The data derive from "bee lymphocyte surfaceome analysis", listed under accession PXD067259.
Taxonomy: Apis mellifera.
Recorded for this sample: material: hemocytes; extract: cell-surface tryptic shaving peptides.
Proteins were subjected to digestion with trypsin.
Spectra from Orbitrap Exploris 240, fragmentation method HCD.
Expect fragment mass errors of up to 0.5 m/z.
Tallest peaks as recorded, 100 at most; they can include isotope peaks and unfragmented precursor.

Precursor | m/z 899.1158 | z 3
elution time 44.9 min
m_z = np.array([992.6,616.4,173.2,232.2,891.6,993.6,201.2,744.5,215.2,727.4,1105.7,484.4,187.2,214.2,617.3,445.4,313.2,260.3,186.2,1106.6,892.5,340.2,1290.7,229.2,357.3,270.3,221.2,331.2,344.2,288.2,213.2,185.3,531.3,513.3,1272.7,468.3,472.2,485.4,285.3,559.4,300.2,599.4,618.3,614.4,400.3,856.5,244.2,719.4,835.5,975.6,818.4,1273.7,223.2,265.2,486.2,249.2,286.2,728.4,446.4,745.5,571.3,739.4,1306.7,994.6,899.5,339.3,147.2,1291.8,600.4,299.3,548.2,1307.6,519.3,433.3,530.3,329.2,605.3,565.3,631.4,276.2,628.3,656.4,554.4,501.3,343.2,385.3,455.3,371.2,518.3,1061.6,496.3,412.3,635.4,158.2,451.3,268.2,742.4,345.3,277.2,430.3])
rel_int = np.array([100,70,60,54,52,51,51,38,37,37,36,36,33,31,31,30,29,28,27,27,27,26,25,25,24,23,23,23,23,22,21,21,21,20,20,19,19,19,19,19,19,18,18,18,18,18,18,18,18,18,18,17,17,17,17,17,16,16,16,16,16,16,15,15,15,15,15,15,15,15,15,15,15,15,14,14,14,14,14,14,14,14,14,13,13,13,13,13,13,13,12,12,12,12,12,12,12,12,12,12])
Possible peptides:
1. SLSYNGNVQDLDVNAITFQGNGQLK, 99%
Calculated monoisotopic mass: 2694.3249 Da; Intensity explained: 44%; Bonds covered: 16 of 24; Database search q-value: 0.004; Protein match: Apolipophorins (LOC408961, A0A7M7SQ18); Residues: 1581-1605; Neutral mass: 2694.326 Da; Order taken from the database: S1-L2, G6-V8, Q9-D12, N14-A15, G22-Q23
Ion assignments: 147.2 (y1) | 260.3 (y2) | 445.4 (y4) | 559.4 (y5) | 616.4 (y6) | 744.5 (y7) | 891.6 (y8) | 992.6 (y9) | 1105.7 (y10) | 1290.7 (y12) | 201.2 (b2) | 288.2 (b3) | 451.3 (b4) | 565.3 (b5) | 835.5 (b8) | 1306.7 (b12) | 599.4 (y6-NH3) | 727.4 (y7-NH3) | 975.6 (y9-NH3) | 270.3 (b3-H2O) | 433.3 (b4-H2O) | 605.3 (b6-NH3) | 719.4 (b7-NH3) | 818.4 (b8-NH3) | 173.2 (a2) | 617.3 (y6 13C) | 728.4 (y7-NH3 13C) | 745.5 (y7 13C) | 892.5 (y8 13C) | 993.6 (y9 13C) | 1106.6 (y10 13C) | 1291.8 (y12 13C) | 1307.6 (b12 13C)